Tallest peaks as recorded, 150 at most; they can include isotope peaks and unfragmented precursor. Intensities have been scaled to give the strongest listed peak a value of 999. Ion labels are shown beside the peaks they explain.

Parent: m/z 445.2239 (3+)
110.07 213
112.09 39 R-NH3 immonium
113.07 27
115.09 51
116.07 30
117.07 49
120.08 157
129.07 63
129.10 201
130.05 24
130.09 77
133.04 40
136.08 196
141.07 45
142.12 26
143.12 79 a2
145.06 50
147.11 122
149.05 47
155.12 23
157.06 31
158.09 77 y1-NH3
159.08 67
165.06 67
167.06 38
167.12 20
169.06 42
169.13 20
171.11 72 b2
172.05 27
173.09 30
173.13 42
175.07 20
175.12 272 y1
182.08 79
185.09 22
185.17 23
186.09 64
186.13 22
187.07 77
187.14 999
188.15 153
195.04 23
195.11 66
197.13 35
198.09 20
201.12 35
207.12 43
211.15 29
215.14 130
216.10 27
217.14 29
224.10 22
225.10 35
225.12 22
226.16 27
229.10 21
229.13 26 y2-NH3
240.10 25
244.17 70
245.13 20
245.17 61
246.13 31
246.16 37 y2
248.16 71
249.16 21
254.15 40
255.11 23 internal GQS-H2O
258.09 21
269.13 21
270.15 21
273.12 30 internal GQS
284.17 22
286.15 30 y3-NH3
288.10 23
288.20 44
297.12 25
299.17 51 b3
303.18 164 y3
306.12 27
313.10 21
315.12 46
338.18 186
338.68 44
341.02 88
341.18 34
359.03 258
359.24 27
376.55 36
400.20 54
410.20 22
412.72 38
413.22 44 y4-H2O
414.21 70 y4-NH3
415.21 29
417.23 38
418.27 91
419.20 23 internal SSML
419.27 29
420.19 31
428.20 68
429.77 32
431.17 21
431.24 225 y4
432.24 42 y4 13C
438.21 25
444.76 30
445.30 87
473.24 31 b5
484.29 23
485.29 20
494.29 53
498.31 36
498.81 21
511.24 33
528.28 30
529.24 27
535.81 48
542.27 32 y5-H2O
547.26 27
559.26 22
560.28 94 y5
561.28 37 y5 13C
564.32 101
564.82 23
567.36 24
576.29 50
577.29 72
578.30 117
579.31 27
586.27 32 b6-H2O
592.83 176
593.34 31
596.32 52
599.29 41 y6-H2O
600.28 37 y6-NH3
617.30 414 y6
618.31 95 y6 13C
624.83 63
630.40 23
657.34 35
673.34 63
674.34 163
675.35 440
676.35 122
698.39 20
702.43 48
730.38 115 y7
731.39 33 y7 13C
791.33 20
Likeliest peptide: LGQSSMLGEQGAR (99%)
Mods: none
Explained intensity: 23%
Protein: Laminin subunit beta-3 (LAMB3, Q13751)
Position in protein: 1092-1104
Order taken from the database: L1-G2

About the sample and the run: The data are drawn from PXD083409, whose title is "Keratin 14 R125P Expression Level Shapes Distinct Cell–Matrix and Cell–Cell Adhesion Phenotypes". The sample was prepared from Homo sapiens. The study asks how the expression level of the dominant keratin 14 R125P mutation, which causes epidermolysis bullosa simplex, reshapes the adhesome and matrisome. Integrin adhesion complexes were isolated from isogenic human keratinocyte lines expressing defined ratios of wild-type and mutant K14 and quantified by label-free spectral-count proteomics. Sample details: material: integrin adhesion complexes from keratinocytes; time: 72 h culture; extract: DTBP-crosslinked integrin adhesion complex isolation, in-gel trypsin digestion. For digestion, trypsin was used. Which instrument? Q Exactive HF.